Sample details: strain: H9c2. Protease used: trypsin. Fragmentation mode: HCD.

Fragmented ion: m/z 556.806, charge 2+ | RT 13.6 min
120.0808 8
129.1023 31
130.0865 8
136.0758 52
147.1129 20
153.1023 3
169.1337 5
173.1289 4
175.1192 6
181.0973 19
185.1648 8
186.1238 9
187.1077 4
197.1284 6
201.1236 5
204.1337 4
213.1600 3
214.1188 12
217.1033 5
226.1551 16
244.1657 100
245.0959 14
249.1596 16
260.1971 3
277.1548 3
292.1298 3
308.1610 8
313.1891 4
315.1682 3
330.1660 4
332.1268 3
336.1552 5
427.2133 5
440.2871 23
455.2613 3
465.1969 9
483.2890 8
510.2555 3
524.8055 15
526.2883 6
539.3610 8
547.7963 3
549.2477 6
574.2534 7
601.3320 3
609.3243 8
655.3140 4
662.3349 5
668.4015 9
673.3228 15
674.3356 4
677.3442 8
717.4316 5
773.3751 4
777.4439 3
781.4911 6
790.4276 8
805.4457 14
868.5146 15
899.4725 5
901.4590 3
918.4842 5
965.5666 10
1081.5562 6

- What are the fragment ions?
  147.1129 -> y1+, 244.1657 -> y2+, 440.2871 -> y4+, 539.3610 -> y5+, 668.4015 -> y6+, 868.5146 -> y8+, 965.5666 -> y9+, 483.2890 -> y9++, 245.0959 -> b2+, 332.1268 -> b3+, 574.2534 -> b5+, 673.3228 -> b6+, 129.1023 -> y1-H2O+, 130.0865 -> y1-NH3+, 226.1551 -> y2-H2O+, 181.0973 -> b2-CH4SO+, 510.2555 -> b5-CH4SO+, 609.3243 -> b6-CH4SO+, 655.3140 -> b6-H2O+, 805.4457 -> b8-CH4SO+, 217.1033 -> a2+, 524.8055 -> precursor-CH4SO++, 547.7963 -> precursor-H2O++, 169.1337 -> int(VP-CO), 173.1289 -> int(SL-CO), 197.1284 -> int(VP), 201.1236 -> int(SL), 330.1660 -> int(SLE), 526.2883 -> int(PSLEV)

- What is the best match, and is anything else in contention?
  M[+15.9949]PSLEVPVPK (99%)